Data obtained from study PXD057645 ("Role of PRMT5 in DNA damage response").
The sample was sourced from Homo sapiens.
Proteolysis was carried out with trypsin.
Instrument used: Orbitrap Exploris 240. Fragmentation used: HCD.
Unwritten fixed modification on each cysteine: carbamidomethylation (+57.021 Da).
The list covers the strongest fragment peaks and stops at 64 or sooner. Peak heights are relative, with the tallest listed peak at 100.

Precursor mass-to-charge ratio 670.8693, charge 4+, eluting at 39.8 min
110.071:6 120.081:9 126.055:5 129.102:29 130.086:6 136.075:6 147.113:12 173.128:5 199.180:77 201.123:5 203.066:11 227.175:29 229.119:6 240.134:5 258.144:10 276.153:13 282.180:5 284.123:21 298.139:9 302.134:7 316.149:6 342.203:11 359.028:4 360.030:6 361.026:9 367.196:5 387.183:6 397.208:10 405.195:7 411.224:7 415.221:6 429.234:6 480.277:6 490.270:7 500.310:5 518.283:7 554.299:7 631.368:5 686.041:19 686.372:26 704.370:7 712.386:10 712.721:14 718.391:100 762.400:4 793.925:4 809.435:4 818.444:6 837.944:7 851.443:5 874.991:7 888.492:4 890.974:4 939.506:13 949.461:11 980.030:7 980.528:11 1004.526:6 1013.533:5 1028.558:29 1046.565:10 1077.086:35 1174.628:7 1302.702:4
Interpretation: LLDSVPPTAISHFKQSAEKLIEEK [0.99]
Modifications: none; Molecular formula: C121H198N30O38; Explained intensity: 77%; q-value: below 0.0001; Neutral mass: 2679.448 Da
Ion assignments: {"Imm-H": 110.071, "Imm-F": 120.081, "y1-H2O": 129.102, "y1-NH3": 130.086, "y1": 147.113, "IS-CO internal": 173.128, "a2": 199.180, "IS internal": 201.123, "DS internal": 203.066, "b2": 227.175, "LD internal": 229.119, "y2-H2O": 258.144, "y2": 276.153, "DSV-H2O internal": 284.123, "LDS-H2O internal": 298.139, "DSV internal": 302.134, "LDS internal": 316.149, "b3": 342.203, "PPTA internal": 367.196, "y3-H2O": 387.183, "y3": 405.195, "b4-H2O": 411.224, "LDSV internal": 415.221, "b4": 429.234, "y8(2+)": 480.277, "y4": 518.283, "y5": 631.368, "y18(3+)": 686.041, "y18(3+)+i": 686.372, "y19(3+)": 718.391, "y13(2+)": 793.925, "b15-NH3(2+)": 809.435, "y7": 888.492, "y17(2+)": 980.030, "y17(2+)+i": 980.528, "y18(2+)": 1028.558, "y9": 1046.565, "y19(2+)": 1077.086, "y10": 1174.628}